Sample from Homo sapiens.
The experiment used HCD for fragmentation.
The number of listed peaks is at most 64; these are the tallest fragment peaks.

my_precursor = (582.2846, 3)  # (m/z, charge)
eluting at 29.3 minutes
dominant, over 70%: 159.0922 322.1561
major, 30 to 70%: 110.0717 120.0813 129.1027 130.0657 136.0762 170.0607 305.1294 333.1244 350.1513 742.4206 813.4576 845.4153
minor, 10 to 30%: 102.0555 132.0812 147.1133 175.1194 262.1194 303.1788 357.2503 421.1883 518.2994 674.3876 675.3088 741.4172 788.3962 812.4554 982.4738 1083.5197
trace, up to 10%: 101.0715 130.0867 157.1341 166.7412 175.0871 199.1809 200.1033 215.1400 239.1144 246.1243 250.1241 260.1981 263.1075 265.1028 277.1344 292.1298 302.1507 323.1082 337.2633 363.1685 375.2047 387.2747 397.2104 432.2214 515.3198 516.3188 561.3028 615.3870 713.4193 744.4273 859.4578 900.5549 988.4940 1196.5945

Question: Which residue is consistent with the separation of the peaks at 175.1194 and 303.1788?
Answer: The gap is 128.0594, which matches glutamine (Q), residue mass 128.0586.

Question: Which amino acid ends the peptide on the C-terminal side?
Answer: R, that is, arginine.

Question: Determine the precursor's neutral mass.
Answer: A neutral mass of 1743.832 Da follows from (m/z − 1.00728) × 3.

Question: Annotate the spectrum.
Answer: y(1)+ 175.12 | y(2)+ 303.18 | y(3)+ 432.22 | y(5)+ 675.31 | y(6)+ 788.40 | y(7)+ 845.42 | y(8)+ 982.47 | y(9)+ 1083.52 | b(2)+ 350.15 | a(2)+ 322.16 | internal YQA 363.17 | immonium Q 101.07 | immonium E 102.06 | immonium H 110.07 | immonium Y 136.08 | immonium W 159.09

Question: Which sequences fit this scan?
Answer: WYQALTHGLNEEQR
Est. probability: 0.99

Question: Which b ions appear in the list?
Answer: b2.

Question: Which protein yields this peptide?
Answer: Importin-7 (IPO7, O95373), residues 976 to 989.

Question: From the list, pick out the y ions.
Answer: y1, y2, y3, y5, y6, y7, y8 and y9.

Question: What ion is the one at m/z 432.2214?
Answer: The signal at m/z 432.2214 corresponds to y(3)+, namely the last 3 residues (EQR), charge 1+.